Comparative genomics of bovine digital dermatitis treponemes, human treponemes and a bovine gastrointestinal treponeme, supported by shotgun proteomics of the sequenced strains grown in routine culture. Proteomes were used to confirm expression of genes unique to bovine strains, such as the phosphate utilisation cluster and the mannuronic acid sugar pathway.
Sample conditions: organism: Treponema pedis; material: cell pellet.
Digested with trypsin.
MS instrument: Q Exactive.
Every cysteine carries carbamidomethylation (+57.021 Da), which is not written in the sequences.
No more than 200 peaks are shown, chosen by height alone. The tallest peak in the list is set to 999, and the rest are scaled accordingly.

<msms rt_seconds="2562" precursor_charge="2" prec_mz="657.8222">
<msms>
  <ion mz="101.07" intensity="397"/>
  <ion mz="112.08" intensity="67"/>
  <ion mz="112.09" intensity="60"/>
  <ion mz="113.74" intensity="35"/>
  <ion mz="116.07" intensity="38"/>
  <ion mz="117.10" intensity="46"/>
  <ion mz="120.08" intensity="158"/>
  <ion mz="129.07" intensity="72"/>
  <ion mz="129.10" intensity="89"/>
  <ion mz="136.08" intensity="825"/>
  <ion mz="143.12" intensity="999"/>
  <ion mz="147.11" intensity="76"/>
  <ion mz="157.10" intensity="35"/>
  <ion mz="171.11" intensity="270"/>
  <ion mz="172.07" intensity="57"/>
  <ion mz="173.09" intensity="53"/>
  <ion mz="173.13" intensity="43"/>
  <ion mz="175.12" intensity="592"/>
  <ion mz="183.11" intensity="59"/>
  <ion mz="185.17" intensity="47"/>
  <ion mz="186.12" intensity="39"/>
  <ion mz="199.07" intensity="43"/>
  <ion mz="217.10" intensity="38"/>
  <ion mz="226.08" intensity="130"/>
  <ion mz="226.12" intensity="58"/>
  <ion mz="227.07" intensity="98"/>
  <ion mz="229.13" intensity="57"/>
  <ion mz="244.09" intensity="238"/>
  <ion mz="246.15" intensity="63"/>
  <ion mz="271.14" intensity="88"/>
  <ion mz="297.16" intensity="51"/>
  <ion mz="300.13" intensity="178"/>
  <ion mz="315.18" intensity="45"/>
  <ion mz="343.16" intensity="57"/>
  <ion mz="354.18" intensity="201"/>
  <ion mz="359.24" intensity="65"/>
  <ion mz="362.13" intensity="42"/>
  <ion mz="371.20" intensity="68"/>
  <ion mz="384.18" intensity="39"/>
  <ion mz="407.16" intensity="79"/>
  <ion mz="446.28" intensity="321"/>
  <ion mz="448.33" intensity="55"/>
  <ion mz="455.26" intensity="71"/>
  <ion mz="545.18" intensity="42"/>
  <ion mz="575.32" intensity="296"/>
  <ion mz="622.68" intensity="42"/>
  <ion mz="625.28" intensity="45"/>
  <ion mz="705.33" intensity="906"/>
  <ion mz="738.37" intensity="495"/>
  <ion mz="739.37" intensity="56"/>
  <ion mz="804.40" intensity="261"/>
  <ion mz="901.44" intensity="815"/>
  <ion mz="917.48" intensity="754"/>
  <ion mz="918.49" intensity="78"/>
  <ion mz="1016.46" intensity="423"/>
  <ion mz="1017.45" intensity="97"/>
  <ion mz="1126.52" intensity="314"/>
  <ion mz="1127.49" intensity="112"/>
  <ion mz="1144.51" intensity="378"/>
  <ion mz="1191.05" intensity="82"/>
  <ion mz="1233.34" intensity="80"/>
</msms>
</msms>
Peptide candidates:
1) AVQDYYESLAR (0.99)
PTMs: none
Molecular formula: C58H87N15O20
Monoisotopic mass: 1313.6252 Da
Intensity explained: 60%
Neutral mass: 1313.630 Da
Matched peaks:
175.12,y1
246.15,y2
359.24,y3
446.28,y4
575.32,y5
738.37,y6
901.44,y7
1016.46,y8
1144.51,y9
171.11,b2
229.13,y2-NH3
1126.52,y9-H2O
1127.49,y9-NH3
143.12,a2
244.09,int QD
343.16,int VQD
407.16,int QDY
101.07,imm Q
112.09,imm R-NH3
136.08,imm Y
Another precursor seems to contribute: GANGVIVPGGFGDR, 2+, precursor 658.34. Ions: b2 129.07, b4 300.13, y7 705.33, y8 804.40, y9 917.48